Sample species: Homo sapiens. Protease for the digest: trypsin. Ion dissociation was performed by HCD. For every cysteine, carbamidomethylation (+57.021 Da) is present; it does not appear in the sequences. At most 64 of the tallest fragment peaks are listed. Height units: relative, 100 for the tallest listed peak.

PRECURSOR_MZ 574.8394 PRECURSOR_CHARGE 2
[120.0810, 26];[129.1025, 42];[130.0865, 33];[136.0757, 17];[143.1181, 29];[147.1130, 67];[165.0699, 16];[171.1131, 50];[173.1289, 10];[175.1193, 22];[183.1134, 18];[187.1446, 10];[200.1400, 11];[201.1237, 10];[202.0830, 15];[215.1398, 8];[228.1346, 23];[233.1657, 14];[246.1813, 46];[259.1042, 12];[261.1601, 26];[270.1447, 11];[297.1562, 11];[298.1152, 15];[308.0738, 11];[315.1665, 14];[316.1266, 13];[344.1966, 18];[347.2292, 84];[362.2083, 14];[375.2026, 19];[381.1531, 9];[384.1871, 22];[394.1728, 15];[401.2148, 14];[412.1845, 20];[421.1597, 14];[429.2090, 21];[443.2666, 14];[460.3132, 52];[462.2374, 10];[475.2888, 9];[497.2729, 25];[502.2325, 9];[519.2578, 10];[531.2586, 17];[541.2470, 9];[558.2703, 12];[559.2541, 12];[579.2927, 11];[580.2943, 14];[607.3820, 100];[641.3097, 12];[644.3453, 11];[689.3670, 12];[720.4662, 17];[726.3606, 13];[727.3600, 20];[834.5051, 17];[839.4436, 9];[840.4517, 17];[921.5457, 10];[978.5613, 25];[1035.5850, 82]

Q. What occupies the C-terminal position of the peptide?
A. K, lysine.

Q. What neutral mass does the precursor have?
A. Computed: 1147.664 Da. Method: (m/z − 1.00728) × 2.

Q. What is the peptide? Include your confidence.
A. {"LGGSNIFITVK": "high"}

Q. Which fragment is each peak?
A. imm F (120.08), y1-H2O (129.10), y1-NH3 (130.09), a2 (143.12), y1 (147.11), b2 (171.11), int TV-CO (173.13), int TV-H2O (183.11), int IT-CO (187.14), a3 (200.14), int TV (201.12), int SN (202.08), int IT (215.14), b3 (228.13), int IF-CO (233.17), y2 (246.18), int GSN (259.10), int IF (261.16), b4-H2O (297.16), b4 (315.17), int GGSN (316.13), int FIT-H2O (344.20), y3 (347.23), int FIT (362.21), int NIF (375.20), a5 (401.21), b5-NH3 (412.18), b5 (429.21), y4 (460.31), int SNIF (462.24), int IFIT (475.29), y5 (607.38), b7 (689.37), y6 (720.47), y7 (834.51), y8 (921.55), y9 (978.56), y10 (1035.59)